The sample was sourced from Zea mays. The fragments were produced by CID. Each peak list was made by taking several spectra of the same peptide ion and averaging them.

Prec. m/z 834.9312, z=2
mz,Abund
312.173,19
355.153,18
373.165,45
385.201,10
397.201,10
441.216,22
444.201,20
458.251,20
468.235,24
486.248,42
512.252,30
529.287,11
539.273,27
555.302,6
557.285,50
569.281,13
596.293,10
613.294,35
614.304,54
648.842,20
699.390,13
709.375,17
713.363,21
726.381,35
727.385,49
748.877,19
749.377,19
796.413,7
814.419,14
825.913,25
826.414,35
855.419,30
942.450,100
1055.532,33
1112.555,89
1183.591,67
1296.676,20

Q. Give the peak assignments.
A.
312.173 y2
441.216 y3
512.252 y4
613.294 y5
726.381 y6
855.419 y7
942.450 y8
1055.532 y9
1112.555 y10
1183.591 y11
1296.676 y12
648.842 y12^2
713.363 y13^2
748.877 y14^2
373.165 b4
486.248 b5
557.285 b6
614.304 b7
727.385 b8
814.419 b9
355.153 b4-18
468.235 b5-18
539.273 b6-18
596.293 b7-18
709.375 b8-18
796.413 b9-18
458.251 a5
529.287 a6
699.390 a8
825.913 parent-18^2
826.414 parent-17^2
385.201 internal-AELA
749.377 y14^2 iso1

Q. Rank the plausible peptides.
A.
1) ATAELAGLSELTAEHR	99%

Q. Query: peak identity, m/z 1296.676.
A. m/z 1296.676, ion y12, the last 12 residues (LAGLSELTAEHR), charge 1+.

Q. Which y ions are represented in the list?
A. y2, y3, y4, y5, y6, y7, y8, y9, y10, y11, y12, y13 and y14.

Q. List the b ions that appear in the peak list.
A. b4, b5, b6, b7, b8 and b9.